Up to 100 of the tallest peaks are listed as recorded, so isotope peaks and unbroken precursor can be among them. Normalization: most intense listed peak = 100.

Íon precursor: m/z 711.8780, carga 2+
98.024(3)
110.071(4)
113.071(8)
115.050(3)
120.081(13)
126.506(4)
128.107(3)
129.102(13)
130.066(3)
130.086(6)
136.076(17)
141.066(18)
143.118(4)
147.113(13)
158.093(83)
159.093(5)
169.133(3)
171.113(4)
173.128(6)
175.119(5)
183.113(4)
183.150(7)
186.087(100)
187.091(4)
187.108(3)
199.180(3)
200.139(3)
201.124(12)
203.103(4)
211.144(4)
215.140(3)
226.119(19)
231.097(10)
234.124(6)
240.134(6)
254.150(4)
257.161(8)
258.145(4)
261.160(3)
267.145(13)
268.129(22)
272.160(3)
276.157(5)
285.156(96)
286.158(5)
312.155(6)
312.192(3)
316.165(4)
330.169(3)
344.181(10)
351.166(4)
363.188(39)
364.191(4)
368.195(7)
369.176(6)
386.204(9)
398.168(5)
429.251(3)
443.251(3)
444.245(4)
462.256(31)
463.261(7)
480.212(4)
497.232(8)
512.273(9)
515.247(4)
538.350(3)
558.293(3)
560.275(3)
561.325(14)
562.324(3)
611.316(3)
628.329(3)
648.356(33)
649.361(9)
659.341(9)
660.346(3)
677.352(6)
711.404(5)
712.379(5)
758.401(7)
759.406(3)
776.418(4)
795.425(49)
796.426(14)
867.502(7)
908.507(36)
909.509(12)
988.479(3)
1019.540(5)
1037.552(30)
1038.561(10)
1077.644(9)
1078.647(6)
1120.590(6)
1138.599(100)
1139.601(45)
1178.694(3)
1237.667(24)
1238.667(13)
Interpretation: NAVTELFSVVSEK
ID confidence: 99%
Elemental formula: C63H103N15O22
Monoisotopic mass: 1421.7402 Da
Precursor error: +0.9 ppm
Explained intensity: 81%
Bond coverage: 11 of 12
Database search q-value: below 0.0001
From protein: Large ribosomal subunit protein bL17 (rplQ, A0A1H4NCD6)
Residues the ladder does not order: N1-A2
What each peak is:
- y1, 147.113
- y2, 276.157
- y3, 363.188
- y4, 462.256
- y5, 561.325
- y6, 648.356
- y7, 795.425
- y8, 908.507
- y9, 1037.552
- y10, 1138.599
- y11, 1237.667
- b2, 186.087
- b3, 285.156
- b4, 386.204
- b5, 515.247
- b6, 628.329
- y1-H2O, 129.102
- y1-NH3, 130.086
- y2-H2O, 258.145
- y4-H2O, 444.245
- y6-NH3²⁺, 316.165
- y9-H2O, 1019.540
- y10-H2O, 1120.590
- b3-H2O, 267.145
- b3-NH3, 268.129
- b4-H2O, 368.195
- b4-NH3, 369.176
- b5-H2O, 497.232
- a2, 158.093
- a3, 257.161
- internal AV-CO, 143.118
- internal AV, 171.113
- internal VT-CO, 173.128
- internal VT-H2O, 183.113
- internal SV, 187.108
- internal VT, 201.124
- internal TE-CO, 203.103
- internal TE, 231.097
- internal AVT-H2O, 254.150
- internal LF, 261.160
- internal AVT, 272.160
- internal VTE-H2O, 312.155
- internal VTE, 330.169
- internal TEL, 344.181
- internal VTEL, 443.251
- imm(F), 120.081
- b2 isotope, 187.091
- b3 isotope, 286.158
- y3 isotope, 364.191
- y4 isotope, 463.261
- y5 isotope, 562.324
- y6 isotope, 649.361
- y7 isotope, 796.426
- y8 isotope, 909.509
- y9 isotope, 1038.561
- y10 isotope, 1139.601
- y11 isotope, 1238.667

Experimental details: The sample is from Maribacter sp. MAR_2009_72. Sample conditions: strain: MAR_2009_72 (DSM 29384); material: cells; medium: HaHa_100V with 0.3 g/L casamino acids; treatment: galactose; dose: 2 g/L; time: harvest at OD600 0.25. The peptides result from digestion with trypsin. The spectra come from Q Exactive HF, and fragmentation was by HCD.